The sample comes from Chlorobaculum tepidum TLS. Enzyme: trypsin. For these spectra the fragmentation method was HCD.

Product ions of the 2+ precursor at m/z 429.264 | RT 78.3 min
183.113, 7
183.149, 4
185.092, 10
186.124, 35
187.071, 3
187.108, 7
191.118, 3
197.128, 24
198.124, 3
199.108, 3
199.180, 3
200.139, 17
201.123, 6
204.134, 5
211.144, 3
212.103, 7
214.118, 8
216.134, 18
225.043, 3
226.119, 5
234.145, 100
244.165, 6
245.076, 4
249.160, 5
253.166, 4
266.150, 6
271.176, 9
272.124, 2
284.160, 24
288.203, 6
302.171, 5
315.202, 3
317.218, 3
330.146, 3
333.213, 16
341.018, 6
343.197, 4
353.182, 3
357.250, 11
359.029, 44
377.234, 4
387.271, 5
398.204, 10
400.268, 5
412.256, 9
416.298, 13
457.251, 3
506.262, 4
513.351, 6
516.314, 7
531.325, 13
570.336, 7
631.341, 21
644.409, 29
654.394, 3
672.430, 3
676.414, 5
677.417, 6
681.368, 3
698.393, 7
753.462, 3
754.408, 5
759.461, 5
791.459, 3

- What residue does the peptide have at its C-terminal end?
  Arginine [R].

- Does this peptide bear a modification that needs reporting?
  No, nothing to report.

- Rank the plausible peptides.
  {"NVLDKLR": 0.95}

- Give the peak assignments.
  186.124 a2, 214.118 b2, 271.176 y2-NH3, 288.203 y2, 416.298 y3, 531.325 y4, 644.409 y5

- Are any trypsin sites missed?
  1 (after K5).

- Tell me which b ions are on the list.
  b2.

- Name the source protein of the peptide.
  arsenite-transporting ATPase (CT0348, Q8KFH8), residues 423 to 429.